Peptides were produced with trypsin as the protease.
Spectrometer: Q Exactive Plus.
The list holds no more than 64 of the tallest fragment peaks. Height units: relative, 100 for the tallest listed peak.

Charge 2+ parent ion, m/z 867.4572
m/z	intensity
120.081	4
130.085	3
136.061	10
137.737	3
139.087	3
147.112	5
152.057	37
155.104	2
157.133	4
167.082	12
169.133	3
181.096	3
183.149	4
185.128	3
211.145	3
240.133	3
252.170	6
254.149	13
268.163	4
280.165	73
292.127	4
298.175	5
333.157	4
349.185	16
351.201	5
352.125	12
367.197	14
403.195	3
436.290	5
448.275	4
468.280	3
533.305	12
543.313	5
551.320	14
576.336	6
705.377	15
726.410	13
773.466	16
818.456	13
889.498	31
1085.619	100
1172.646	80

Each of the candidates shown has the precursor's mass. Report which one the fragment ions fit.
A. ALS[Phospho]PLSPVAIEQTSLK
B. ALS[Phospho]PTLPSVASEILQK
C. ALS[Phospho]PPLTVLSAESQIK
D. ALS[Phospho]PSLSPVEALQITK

The answer is A. b and y ion matches: 11 for A, 3 for B, 3 for C and 5 for D.

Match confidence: 99%
Assigned peaks: 130.085 -> y1-NH3; 147.112 -> y1; 157.133 -> a2; 183.149 -> int PL-CO; 185.128 -> b2; 211.145 -> int PL; 254.149 -> b3-H3PO4; 268.163 -> int PVA; 280.165 -> int PLS-H2O; 298.175 -> int PLS; 351.201 -> b4-H3PO4; 352.125 -> b3; 448.275 -> y4; 543.313 -> y10++; 551.320 -> b6-H3PO4; 576.336 -> y5; 705.377 -> y6; 726.410 -> y14-H3PO4++; 818.456 -> y7; 889.498 -> y8; 1085.619 -> y10; 1172.646 -> y11